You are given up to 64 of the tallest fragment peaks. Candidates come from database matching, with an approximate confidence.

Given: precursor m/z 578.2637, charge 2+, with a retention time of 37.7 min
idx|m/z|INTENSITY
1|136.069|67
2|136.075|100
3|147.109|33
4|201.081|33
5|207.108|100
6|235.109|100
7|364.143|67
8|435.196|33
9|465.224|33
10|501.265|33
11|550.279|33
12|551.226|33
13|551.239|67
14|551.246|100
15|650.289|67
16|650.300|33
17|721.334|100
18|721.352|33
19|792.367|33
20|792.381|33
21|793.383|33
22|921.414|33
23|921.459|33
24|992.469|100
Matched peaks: 136.08 [imm Y], 235.11 [b2], 721.33 [y7], 992.47 [y10], 364.14 [b3], 435.20 [b4], 551.23 [y5], 650.30 [y6], 792.37 [y8], 921.41 [y9]
Top hit: YAEAAVSSDDK - 0.99
Chemical formula: C48H74N12O21
Monoisotopic mass: 1154.5091 Da
Source protein: 30S ribosomal protein 3, chloroplastic (CHLRE_02g083950v5, A8I8A3)
Neutral mass: 1154.513 Da
Order not shown by the fragments: S7-K11

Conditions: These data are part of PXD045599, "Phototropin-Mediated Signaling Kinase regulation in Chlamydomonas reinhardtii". The biological source of the sample is Chlamydomonas reinhardtii. The protease here was trypsin. The measurements were made on TripleTOF 5600.